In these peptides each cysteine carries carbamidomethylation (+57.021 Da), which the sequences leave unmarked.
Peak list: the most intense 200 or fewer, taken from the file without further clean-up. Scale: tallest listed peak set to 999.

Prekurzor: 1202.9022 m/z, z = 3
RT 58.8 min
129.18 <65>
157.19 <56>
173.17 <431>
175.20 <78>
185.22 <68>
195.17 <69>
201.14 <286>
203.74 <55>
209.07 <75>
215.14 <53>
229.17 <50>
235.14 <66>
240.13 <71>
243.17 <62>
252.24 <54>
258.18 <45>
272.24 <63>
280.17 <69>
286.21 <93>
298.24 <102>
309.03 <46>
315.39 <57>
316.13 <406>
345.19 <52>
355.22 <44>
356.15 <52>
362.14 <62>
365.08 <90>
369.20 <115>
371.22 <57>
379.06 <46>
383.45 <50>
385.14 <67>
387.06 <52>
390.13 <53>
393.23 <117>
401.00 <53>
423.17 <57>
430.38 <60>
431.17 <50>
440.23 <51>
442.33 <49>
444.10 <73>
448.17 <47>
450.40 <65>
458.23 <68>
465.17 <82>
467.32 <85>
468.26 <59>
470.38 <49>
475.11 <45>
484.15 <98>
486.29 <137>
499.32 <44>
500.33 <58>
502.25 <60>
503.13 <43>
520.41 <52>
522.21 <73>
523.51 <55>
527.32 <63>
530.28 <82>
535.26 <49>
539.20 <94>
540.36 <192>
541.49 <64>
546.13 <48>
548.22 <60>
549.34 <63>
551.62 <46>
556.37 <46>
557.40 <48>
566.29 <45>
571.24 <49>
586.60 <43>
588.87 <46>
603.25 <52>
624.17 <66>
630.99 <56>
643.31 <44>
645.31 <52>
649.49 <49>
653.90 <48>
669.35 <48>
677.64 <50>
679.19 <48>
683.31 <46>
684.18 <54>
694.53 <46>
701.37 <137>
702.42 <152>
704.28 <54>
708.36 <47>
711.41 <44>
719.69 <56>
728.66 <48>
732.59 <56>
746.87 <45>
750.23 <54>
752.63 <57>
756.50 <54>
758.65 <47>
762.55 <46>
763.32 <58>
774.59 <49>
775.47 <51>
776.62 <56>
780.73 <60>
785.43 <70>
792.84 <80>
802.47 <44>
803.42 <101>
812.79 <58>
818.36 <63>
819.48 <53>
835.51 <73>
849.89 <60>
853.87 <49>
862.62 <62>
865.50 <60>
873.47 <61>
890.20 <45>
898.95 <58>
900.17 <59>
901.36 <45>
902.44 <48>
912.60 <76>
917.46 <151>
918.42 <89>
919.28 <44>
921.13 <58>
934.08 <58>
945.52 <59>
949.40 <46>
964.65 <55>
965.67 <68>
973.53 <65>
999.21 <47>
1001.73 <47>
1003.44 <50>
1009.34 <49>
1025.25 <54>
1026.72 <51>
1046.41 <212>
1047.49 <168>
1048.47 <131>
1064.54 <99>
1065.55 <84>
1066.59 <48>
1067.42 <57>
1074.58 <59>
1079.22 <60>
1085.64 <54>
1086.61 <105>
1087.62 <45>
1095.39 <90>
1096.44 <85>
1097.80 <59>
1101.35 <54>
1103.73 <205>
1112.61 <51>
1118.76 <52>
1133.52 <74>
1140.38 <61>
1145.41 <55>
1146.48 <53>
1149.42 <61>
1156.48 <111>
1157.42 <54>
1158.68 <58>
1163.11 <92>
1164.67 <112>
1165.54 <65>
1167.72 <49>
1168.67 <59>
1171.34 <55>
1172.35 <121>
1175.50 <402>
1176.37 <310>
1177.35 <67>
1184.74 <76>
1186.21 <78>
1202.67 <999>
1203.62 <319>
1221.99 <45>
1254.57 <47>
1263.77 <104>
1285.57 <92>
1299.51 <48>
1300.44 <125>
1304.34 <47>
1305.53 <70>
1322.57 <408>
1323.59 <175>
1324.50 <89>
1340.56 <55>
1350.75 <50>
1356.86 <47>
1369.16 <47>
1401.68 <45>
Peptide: TVDLGLTGNHGVVHPSLADSANKFEENTYCFGR as its M+1 isotope, very low or TVDLGLTGNHGVVHPSLADSAN[+0.9840]KFEENTYCFGR, very low
Marked peaks for the first candidate:
175.20	y1
539.20	y4
702.42	y5
803.42	y6
917.46	y7
1046.41	y8
1175.50	y9
1322.57	y10
1103.73	y19++
201.14	b2
316.13	b3
486.29	b5
1164.67	b12
1263.77	b13
173.17	a2
1163.11	y20-H2O++ or y32-H2O+++
918.42	y7 isotope
1047.49	y8 isotope
1165.54	b12 isotope
1176.37	y9 isotope
1323.59	y10 isotope

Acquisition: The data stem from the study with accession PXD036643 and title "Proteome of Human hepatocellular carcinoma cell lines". Sample source (organism): Homo sapiens. Recorded for this sample: run type: fraction series; strain: HCCLM3; material: cultured cells; health: hepatocellular carcinoma; medium: DMEM with 10% fetal bovine serum; extract: whole-cell lysate tryptic peptides, high-pH reversed-phase fractionated; fraction: 6. The protein sample was treated with trypsin for digestion. The peptide ions were fragmented by HCD; the mass spectrometer was Q Exactive HF. Fragment m/z values are accurate only to about 0.5.